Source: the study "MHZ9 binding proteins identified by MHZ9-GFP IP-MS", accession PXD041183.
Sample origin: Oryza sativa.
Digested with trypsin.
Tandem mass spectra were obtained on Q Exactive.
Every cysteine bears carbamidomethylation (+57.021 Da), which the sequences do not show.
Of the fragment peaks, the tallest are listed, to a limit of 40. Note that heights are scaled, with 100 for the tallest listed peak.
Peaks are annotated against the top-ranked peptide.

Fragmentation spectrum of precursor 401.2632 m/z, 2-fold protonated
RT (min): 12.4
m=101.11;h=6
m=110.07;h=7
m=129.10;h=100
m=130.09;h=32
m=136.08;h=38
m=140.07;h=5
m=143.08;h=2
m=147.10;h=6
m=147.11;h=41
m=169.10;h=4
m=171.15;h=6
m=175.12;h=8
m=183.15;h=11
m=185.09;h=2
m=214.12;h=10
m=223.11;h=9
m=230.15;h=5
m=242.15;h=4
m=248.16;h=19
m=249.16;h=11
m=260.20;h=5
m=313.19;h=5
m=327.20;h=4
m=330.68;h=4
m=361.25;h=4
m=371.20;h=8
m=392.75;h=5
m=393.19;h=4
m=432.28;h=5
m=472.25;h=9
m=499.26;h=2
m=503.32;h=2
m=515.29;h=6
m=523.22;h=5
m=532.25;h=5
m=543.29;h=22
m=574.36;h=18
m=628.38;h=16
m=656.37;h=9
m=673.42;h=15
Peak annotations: 147.11: y_1, 248.16: y_2, 361.25: y_3, 432.28: y_4, 503.32: y_5, 574.36: y_6, 673.42: y_7, 129.10: y_1-H2O, 130.09: y_1-NH3, 230.15: y_2-H2O, 101.11: a_1, 392.75: prec-NH3(2+), 214.12: int. AAA, 242.15: int. VAA, 313.19: int. VAAA, 327.20: int. AAAL
Best candidate: KVAAALTK
Confidence in the match: 0.99
Chemical formula: C36H68N10O10
Explained intensity: 57%
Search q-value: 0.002
Peptide ends: one end was not made by the enzyme